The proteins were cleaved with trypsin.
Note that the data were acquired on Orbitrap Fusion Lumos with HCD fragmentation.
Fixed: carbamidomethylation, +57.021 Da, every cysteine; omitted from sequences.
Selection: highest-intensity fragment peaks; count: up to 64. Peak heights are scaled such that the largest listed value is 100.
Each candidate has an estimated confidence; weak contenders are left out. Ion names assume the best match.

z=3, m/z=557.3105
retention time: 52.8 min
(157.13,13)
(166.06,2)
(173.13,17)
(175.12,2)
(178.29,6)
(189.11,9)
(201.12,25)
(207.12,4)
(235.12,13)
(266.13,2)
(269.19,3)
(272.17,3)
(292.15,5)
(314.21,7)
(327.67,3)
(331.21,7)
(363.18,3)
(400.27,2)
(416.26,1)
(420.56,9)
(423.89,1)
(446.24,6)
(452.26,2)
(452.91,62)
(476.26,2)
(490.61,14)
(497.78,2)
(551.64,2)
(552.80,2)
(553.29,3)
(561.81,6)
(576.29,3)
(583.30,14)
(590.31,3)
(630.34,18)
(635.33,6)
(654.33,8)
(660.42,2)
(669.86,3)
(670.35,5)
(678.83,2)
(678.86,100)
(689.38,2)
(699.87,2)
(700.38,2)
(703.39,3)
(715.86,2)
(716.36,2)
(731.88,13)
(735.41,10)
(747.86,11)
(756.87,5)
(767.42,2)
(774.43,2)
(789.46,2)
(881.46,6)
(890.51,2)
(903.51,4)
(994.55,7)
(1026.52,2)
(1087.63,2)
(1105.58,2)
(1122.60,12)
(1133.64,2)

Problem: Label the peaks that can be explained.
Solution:
678.86 → y12 2+
452.91 → y12 3+
201.12 → b2
630.34 → y11 2+
173.13 → a2
583.30 → y5
490.61 → y13 3+
235.12 → int. PH
1122.60 → y10
735.41 → y13 2+
654.33 → y6
994.55 → y9
314.21 → b3
331.21 → y3
881.46 → y8
446.24 → y4
561.81 → y10 2+
292.15 → y5 2+
903.51 → b8
590.31 → int. PHQLN
703.39 → int. PHQLNI
363.18 → int. PHQ
553.29 → y10-NH3 2+
327.67 → y6 2+
669.86 → y12-H2O 2+
767.42 → y7
552.80 → y10-H2O 2+
497.78 → y9 2+
1105.58 → y10-NH3
789.46 → b7
175.12 → y1
266.13 → int. HQ
1087.63 → b10
476.26 → int. IPHQ
452.26 → b8 2+
551.64 → parent-NH3 3+

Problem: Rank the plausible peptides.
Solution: SLIPHQLNIAHDVGR
Confidence in the match: almost certain, 99%
Alternative assignments: n/a